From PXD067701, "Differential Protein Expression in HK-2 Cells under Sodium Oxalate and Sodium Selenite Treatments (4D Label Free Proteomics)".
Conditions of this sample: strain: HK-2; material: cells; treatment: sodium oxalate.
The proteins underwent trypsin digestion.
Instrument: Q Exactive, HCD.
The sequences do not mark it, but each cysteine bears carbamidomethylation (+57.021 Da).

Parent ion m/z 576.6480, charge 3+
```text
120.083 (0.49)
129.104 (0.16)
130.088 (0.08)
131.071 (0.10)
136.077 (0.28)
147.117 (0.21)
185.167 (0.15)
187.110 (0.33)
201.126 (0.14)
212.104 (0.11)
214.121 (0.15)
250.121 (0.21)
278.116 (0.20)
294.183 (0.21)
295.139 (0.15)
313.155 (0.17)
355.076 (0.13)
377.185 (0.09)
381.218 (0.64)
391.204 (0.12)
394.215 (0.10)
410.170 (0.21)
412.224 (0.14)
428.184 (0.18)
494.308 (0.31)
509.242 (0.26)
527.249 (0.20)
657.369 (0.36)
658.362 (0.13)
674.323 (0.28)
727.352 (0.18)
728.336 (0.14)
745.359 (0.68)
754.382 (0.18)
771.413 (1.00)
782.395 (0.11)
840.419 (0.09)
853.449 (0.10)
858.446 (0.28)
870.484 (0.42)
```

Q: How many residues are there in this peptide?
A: 15 residues in total.

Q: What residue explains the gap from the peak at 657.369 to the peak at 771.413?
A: Delta = 114.044; match: asparagine (N) (residue mass 114.043).

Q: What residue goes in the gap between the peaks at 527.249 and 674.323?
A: The observed gap, 147.074, agrees with the residue mass of phenylalanine (F), 147.068.

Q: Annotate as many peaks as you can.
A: 147.117 y1 +K; 294.183 y2 +F; 381.218 y3 +S; 494.308 y4 +I; 657.369 y5 +Y; 771.413 y6 +N; 870.484 y7 +V; 428.184 b4; 527.249 b5 +V; 674.323 b6 +F; 745.359 b7 +A; 858.446 b8 +L; 129.104 y1-H2O; 130.088 y1-NH3; 754.382 y6-NH3; 853.449 y7-NH3; 410.170 b4-H2O; 509.242 b5-H2O; 727.352 b7-H2O; 728.336 b7-NH3; 201.126 internal TV; 212.104 internal PN; 214.121 internal VN; 250.121 internal NY-CO; 278.116 internal NY; 313.155 internal PNT; 377.185 internal VNY; 391.204 internal NYI; 412.224 internal PNTV; 120.083 immonium F; 136.077 immonium Y

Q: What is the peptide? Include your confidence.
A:
* DPNTVFALVNYISFK [99%]